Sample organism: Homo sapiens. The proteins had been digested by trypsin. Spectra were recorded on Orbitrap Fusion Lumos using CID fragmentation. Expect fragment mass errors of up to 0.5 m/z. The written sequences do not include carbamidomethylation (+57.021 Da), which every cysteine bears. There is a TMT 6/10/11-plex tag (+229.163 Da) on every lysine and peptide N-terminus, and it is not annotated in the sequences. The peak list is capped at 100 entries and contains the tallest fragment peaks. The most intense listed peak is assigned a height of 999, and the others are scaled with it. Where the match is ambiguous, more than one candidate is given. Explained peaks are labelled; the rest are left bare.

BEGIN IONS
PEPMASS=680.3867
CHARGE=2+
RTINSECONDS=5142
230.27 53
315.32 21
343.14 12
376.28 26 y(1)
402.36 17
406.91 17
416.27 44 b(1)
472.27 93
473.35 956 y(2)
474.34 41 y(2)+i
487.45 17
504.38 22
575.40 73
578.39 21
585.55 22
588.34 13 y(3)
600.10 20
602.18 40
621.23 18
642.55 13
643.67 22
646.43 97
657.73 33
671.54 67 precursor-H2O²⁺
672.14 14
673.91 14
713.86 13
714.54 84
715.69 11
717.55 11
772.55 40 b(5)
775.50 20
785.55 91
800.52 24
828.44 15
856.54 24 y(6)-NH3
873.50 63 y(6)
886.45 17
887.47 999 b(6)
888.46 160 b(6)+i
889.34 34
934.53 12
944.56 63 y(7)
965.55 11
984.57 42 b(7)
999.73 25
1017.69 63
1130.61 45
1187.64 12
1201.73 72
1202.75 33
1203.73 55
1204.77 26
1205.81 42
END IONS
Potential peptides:
1) WAGVEDPK (almost certain)
Formula: C57[13C]8H100N12[15N]2O17; Precursor error: -0.8 ppm; Share of listed intensity explained: 65%; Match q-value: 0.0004; Species: Homo sapiens; Observed mass: 1358.759 Da; Order not fixed by the main ion series: G3-E5